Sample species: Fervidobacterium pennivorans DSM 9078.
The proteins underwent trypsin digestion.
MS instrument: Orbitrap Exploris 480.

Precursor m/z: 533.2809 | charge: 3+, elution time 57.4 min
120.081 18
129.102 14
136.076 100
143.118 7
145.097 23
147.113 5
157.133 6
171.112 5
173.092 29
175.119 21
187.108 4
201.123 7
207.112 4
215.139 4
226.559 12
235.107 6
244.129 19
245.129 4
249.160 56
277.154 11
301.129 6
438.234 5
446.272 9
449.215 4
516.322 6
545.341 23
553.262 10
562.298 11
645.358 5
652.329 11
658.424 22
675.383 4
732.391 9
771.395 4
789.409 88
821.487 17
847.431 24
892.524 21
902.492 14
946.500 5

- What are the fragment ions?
  - 147.113: y1 +K
- 438.234: y3 +YQ
- 553.262: y4 +D
- 652.329: y5 +V
- 449.215: b3 +YRE
- 562.298: b4 +L
- 675.383: b5 +L
- 847.431: b7 +GD
- 946.500: b8 +V
- 129.102: y1-H2O
- 136.076: immonium Y

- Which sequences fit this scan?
    YRELLGDVVDYQK (secure)
Looks chimeric with: TAAYIVAISR, charge 2, m/z 532.81; its peaks: b2 173.092, y1 175.119, b3 244.129, y4 446.272, y5 545.341, y6 658.424, y7 821.487, y8 892.524